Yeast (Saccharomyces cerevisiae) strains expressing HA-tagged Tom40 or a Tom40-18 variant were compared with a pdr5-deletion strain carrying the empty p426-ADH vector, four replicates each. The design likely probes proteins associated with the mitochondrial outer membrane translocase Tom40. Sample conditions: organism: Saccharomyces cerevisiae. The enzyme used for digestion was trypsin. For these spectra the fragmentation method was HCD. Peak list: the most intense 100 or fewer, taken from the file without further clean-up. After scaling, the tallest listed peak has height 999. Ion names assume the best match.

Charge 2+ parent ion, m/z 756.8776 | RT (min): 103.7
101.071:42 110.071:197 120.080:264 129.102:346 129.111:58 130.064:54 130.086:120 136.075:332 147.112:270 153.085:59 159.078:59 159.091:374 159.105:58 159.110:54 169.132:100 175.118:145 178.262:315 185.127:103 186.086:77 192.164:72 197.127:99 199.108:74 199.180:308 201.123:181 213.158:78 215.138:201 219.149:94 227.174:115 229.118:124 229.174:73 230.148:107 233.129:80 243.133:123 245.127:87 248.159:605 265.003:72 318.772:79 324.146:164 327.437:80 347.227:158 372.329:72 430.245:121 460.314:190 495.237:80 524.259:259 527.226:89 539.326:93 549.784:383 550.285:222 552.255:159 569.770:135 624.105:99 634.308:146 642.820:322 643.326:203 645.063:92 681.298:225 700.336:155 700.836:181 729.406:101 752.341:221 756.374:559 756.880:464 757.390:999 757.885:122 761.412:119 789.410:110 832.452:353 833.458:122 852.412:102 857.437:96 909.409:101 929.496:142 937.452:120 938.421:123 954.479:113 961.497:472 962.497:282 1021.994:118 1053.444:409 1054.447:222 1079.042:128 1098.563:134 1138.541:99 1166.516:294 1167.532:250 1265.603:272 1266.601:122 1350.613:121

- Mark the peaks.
  - 110.07: imm H
- 129.10: y(1)-H2O
- 130.09: y(1)-NH3
- 147.11: y(1)
- 159.09: imm W
- 201.12: a(2)
- 213.16: internal IV
- 229.12: b(2)
- 230.15: y(2)-H2O
- 248.16: y(2)
- 324.15: internal WH
- 347.23: y(3)
- 460.31: y(4)
- 524.26: a(4)
- 527.23: b(8)++
- 549.78: y(9)++
- 550.29: y(9)++ isotope
- 552.26: b(4)
- 634.31: y(10)-NH3++
- 642.82: y(10)++
- 643.33: y(10)++ isotope
- 681.30: b(5)
- 700.34: y(11)++
- 700.84: y(11)++ isotope
- 752.34: b(6)
- 756.88: prec++
- 761.41: y(6)
- 832.45: y(7)
- 833.46: y(7) isotope
- 938.42: b(7)
- 961.50: y(8)
- 962.50: y(8) isotope
- 1053.44: b(8)
- 1054.45: b(8) isotope
- 1098.56: y(9)
- 1166.52: b(9)
- 1265.60: b(10)
- 1266.60: b(10) isotope

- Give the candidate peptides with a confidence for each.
  1) LDWHEAWDIVTK - 99%

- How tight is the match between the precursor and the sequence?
  Calculated m/z: 756.8777; error: -0.2 ppm.